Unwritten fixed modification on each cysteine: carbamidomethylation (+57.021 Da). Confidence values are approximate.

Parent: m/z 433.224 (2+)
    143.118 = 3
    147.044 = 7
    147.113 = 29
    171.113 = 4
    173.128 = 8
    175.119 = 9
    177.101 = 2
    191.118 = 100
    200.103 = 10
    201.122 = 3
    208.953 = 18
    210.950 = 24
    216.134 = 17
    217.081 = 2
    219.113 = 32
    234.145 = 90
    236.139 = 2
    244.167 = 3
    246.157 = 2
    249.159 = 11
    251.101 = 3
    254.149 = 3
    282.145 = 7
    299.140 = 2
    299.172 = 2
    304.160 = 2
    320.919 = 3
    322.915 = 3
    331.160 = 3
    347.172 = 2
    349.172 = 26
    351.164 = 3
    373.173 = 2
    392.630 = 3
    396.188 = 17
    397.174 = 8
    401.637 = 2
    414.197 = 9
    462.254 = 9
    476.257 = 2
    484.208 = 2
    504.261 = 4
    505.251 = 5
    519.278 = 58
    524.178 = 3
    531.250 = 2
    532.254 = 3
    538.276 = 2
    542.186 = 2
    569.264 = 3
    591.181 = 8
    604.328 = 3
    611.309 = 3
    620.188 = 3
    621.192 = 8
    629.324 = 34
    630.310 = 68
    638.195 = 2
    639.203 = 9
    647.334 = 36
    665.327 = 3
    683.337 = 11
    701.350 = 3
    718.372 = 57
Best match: FAQGLDSK 0.99
Mods: none; Chemical formula: C38H60N10O13; Calculated mass: 864.4341 Da; Bond coverage: 7 of 7; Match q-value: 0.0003; Protein: Guanyl-specific ribonuclease pgl-3 (pgl-3, G5EBV6); Position in protein: 428-435; Species: Caenorhabditis elegans; Stretches of unproven order: none
Identified fragments: 143.118 internal GL-CO, 147.113 y1, 171.113 internal GL, 191.118 a2, 200.103 internal AQ, 216.134 y2-H2O, 219.113 b2, 234.145 y2, 299.172 internal QGL, 331.160 y3-H2O, 347.172 b3, 349.172 y3, 373.173 internal GLDS, 414.197 internal QGLD, 462.254 y4, 519.278 y5, 629.324 y6-H2O, 630.310 y6-NH3, 647.334 y6, 701.350 y7-NH3, 718.372 y7

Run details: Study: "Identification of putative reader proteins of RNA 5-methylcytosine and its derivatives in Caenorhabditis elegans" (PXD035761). This sample is of Caenorhabditis elegans origin. Sample conditions: material: whole worm lysate, RNA bait pulldown; time: gravid adult; medium: NGM plates with E. coli HB101. Protease used: trypsin. For these measurements the instrument was Q Exactive. These are deconvoluted peaks, so an ion of higher charge, the precursor included, can appear at its 1+ m/z.